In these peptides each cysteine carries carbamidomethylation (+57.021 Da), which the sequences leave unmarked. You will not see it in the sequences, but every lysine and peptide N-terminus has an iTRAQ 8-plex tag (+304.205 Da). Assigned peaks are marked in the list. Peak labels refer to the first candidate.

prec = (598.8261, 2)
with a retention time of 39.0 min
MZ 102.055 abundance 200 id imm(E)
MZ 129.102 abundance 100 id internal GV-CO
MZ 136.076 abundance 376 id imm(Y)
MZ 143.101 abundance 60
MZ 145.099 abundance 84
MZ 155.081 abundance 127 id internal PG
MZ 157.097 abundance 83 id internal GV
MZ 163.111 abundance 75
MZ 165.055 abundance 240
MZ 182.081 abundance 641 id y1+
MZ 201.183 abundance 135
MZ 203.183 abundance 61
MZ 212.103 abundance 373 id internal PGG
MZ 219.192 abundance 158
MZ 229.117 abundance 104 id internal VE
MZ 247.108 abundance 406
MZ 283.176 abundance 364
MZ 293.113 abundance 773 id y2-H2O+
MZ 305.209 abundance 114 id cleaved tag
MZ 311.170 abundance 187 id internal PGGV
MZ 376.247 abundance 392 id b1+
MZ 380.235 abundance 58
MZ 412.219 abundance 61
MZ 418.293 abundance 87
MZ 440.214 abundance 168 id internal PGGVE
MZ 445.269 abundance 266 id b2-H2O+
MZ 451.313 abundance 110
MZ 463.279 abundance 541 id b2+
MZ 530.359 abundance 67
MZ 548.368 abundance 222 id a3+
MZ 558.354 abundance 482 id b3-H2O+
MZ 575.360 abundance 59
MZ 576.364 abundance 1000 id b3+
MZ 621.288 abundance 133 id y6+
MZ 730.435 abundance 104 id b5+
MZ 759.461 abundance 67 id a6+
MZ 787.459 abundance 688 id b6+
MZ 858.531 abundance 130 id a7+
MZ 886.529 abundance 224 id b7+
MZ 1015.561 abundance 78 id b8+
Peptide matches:
  ASLPGGVEY (99%)
Modifications: only the fixed ones; Formula: C47[13C]7H85N12[15N]O17; Theoretical neutral mass: 1195.6392 Da; Intensity explained: 79%; From protein: Fatty acids binding protein (C7M84_001590, A0A3R7QBE6); Protein positions: 71-79; Taxon: Penaeus vannamei; Precursor neutral mass: 1195.638 Da; Specificity: one end was not made by the enzyme; Order taken from the database: P4-G5

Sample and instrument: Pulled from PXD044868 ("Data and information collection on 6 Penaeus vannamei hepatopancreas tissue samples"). The sample material stems from Penaeus vannamei. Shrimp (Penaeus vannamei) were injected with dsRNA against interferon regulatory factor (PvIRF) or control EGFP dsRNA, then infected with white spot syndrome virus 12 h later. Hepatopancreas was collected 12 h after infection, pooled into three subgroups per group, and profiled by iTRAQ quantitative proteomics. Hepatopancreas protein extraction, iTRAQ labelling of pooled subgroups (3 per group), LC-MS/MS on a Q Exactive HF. Sample details: material: hepatopancreas; treatment: white spot syndrome virus infection; time: 12 h post infection. Proteins were subjected to digestion with trypsin. MS/MS acquired on Q Exactive HF.